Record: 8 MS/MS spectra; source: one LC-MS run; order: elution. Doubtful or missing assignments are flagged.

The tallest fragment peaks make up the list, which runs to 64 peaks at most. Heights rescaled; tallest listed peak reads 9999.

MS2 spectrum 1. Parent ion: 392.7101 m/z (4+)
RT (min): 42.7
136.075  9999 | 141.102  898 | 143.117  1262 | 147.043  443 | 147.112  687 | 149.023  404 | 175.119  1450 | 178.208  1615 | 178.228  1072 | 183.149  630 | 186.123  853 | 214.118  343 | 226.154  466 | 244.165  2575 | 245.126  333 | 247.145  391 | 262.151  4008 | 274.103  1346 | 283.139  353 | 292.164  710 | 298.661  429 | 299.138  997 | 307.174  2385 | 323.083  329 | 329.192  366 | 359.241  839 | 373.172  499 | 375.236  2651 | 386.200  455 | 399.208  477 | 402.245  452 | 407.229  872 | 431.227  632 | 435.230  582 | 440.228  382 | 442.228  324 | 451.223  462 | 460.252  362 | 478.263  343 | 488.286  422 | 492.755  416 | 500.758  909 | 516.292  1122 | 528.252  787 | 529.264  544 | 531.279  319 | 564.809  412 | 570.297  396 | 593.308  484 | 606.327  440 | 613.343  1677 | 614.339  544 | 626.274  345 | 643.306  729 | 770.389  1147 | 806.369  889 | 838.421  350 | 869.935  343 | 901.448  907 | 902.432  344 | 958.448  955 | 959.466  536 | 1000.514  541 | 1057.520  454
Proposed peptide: SGEVLVNVK(+114.04)EHSR (high, 99%)
Error: -0.1 ppm
Bond coverage: 8 of 12
Protein match: Eukaryotic translation initiation factor 3 subunit I (EIF3I, Q13347)
Precursor neutral mass: 1566.811 Da
Fragment annotation: y2 = 262.151; y1 = 175.119; b3 = 274.103; y5 = 770.389; y4 = 528.252; y6²⁺ = 435.230; b4 = 373.172; y3 = 399.208; y2-NH3 = 245.126

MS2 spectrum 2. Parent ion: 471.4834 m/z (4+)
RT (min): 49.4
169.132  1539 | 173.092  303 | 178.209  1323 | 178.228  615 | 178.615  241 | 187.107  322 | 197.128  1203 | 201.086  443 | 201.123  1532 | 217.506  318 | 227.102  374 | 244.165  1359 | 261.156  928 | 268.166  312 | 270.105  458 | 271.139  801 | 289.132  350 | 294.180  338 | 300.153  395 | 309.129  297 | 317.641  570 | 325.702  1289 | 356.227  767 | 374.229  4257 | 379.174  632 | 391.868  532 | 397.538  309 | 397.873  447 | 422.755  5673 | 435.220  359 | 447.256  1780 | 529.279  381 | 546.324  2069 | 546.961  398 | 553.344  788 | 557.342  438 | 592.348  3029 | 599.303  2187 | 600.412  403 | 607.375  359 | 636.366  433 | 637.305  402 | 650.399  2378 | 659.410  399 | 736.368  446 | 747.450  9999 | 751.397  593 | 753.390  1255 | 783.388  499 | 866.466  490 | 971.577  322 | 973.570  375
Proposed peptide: QLHFQEK(+114.04)QMPEEPK (fairly high, 90%)
Error: +0.1 ppm
Bond coverage: 4 of 13
Protein match: SEC23-interacting protein (SEC23IP, Q9Y6Y8)
Precursor neutral mass: 1881.904 Da
Fragment annotation: y5 = 599.303; y2 = 244.165; b6 = 783.388; b5-NH3 = 637.305; y5²⁺ = 300.153; y3²⁺ = 187.107

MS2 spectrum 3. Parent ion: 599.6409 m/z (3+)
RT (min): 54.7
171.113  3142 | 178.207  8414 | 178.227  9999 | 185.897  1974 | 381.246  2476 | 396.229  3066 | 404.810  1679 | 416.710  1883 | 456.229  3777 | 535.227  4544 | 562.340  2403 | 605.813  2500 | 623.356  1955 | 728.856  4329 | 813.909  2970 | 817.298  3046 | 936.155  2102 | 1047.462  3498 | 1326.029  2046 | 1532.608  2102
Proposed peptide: GIAVMDK(+114.04)EGNVLGHSR (fairly high, 90%)
Error: +0.5 ppm
Bond coverage: 4 of 15
Protein match: Sideroflexin-4 (SFXN4, Q6P4A7)
Precursor neutral mass: 1795.901 Da
Fragment annotation: y12²⁺ = 728.856; y4 = 456.229; b2 = 171.113; y14²⁺ = 813.909; y10²⁺ = 605.813

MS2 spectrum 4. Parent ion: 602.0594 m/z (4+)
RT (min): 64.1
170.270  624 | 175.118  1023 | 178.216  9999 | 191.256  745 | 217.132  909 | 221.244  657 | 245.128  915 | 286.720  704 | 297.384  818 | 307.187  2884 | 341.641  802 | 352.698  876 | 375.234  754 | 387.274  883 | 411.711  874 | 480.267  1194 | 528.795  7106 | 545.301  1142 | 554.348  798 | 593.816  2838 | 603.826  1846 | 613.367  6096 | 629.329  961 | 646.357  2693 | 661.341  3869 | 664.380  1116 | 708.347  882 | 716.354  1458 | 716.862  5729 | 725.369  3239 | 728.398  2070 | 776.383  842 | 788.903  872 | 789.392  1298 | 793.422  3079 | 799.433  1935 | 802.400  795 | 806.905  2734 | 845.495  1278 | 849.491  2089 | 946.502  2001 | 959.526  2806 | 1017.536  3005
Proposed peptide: KFLQEFYQDDELGKK(+114.04)QFK (low, 60%); KFLQEFYQDDELGKKQFK(+114.04) (very low, 25%); KFLQEFYQDDELGK(+114.04)KQFK (very low, 5%)
Too few site-determining ions to place the modification firmly.
Protein match: DNA replication licensing factor MCM7 (MCM7, P33993)
Precursor neutral mass: 2404.208 Da
Fragment annotation, assuming the first: y11-NH3²⁺ = 716.862; y10²⁺ = 661.341; y11²⁺ = 725.369; b6 = 793.422; y12²⁺ = 806.905; b5 = 646.357; y6 = 849.491; y9²⁺ = 603.826; y11-H2O²⁺ = 716.354; y4 = 664.380; b5-NH3 = 629.329

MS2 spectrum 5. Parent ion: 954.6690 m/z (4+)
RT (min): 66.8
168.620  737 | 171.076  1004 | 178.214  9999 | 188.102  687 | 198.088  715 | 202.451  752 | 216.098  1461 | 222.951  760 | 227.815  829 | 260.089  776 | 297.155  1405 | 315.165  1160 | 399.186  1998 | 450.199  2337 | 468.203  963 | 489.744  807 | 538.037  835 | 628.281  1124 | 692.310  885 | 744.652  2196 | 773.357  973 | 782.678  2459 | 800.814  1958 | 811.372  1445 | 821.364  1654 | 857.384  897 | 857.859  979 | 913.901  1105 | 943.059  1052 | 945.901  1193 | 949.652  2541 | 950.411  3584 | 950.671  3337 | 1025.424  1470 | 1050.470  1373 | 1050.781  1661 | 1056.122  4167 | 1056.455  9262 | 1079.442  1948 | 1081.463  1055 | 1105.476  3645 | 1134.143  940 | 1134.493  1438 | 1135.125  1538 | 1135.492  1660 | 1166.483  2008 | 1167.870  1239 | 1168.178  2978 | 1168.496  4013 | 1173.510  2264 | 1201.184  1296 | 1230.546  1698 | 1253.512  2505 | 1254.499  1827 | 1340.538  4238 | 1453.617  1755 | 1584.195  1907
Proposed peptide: QSVTSFPDADAFHHQVHDDDLLSSSEEEC(+57.02)K(+114.04)DR (fairly high, 90%)
Error: +1.8 ppm
Bond coverage: 12 of 31
Protein match: Emerin (EMD, P50402)
Precursor neutral mass: 3814.647 Da
Fragment annotation: y26³⁺ 13C = 1056.455; y10 = 1340.538; y26³⁺ = 1056.122; y6 = 950.411; y9 = 1253.512; b21-NH3²⁺ = 1173.510; y8 = 1166.483; b4-NH3 = 399.186; y7 = 1079.442; y11 = 1453.617; y5 = 821.364; b2 = 216.098; b3-H2O = 297.155; b3 = 315.165; y28³⁺ = 1134.143; y4 = 692.310; b2-H2O = 198.088; a2 = 188.102

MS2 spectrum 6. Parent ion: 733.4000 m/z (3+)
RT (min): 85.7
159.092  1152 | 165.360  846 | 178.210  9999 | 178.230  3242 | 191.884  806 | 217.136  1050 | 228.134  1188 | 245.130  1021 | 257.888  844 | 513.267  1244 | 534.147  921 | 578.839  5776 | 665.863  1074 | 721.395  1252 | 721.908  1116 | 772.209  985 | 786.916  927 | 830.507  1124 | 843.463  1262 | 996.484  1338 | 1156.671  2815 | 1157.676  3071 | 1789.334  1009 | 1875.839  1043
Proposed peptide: GDINLLMLGDPGTAKSQLLK(+114.04) (medium, 65%); GDINLLMLGDPGTAK(+114.04)SQLLK (very low, 25%)
Too few site-determining ions to place the modification firmly.
Protein match: DNA replication licensing factor MCM5 (MCM5, P33992)
Precursor neutral mass: 2197.178 Da
Fragment annotation, assuming the first: y10²⁺ = 578.839; y10 13C = 1157.676; y10 = 1156.671; y15²⁺ = 843.463; y13²⁺ = 721.395; b5 = 513.267; y6 = 830.507; y14²⁺ = 786.916

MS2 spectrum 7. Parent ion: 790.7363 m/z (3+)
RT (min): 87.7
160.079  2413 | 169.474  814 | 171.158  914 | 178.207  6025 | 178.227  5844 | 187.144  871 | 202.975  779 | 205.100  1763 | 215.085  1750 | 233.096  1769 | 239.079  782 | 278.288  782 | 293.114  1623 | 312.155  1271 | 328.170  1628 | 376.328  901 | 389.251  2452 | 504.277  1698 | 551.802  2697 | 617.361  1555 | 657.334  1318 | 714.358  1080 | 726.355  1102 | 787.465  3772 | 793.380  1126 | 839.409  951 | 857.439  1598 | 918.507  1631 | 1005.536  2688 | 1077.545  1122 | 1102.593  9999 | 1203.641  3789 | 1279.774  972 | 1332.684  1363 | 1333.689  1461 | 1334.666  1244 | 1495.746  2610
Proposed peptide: MTLDTLSIYETPSMGLLDK(+114.04)K (high, 99%)
Error: +0.5 ppm
Bond coverage: 11 of 19
Protein match: Eukaryotic translation initiation factor 3 subunit B (EIF3B, P55884)
Precursor neutral mass: 2369.187 Da
Fragment annotation: y9 = 1102.593; y10 = 1203.641; y6 = 787.465; y9²⁺ = 551.802; y8 = 1005.536; y12 = 1495.746; y2 = 389.251; b2 = 233.096; a2 = 205.100; b2-H2O = 215.085; y3 = 504.277; y7 = 918.507; b3-H2O = 328.170; internal YE = 293.114; b8-H2O = 857.439; y4 = 617.361; y11 13C = 1333.689; y11 = 1332.684; b6-H2O = 657.334

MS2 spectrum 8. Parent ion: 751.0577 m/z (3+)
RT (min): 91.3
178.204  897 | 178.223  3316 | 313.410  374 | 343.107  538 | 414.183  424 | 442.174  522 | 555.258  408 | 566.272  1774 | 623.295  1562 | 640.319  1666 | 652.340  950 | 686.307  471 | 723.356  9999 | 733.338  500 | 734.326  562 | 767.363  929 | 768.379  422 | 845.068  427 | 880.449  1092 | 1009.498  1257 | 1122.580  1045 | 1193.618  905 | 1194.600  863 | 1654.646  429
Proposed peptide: QAC(+57.02)VLMIK(+114.04)ALELDSNLYR (fairly high, 90%)
Error: +0.5 ppm
Bond coverage: 6 of 17
Protein match: Myosin-9 (MYH9, P35579)
Precursor neutral mass: 2250.151 Da
Fragment annotation: y8 = 1009.498; y7 = 880.449; y9 = 1122.580; y5 = 652.340; y6 = 767.363; y10 = 1193.618; b3-NH3 = 343.107; b4-NH3 = 442.174; b6-NH3 = 686.307; b5-NH3 = 555.258

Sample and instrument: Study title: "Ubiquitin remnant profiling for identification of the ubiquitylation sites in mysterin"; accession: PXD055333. The sample analysed here came from Homo sapiens. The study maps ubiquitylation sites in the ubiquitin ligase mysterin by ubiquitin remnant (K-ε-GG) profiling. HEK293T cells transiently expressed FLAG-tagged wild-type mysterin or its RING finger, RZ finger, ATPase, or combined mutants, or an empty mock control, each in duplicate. Digestion enzyme: trypsin. MS/MS on Orbitrap Fusion Lumos, fragmentation by HCD.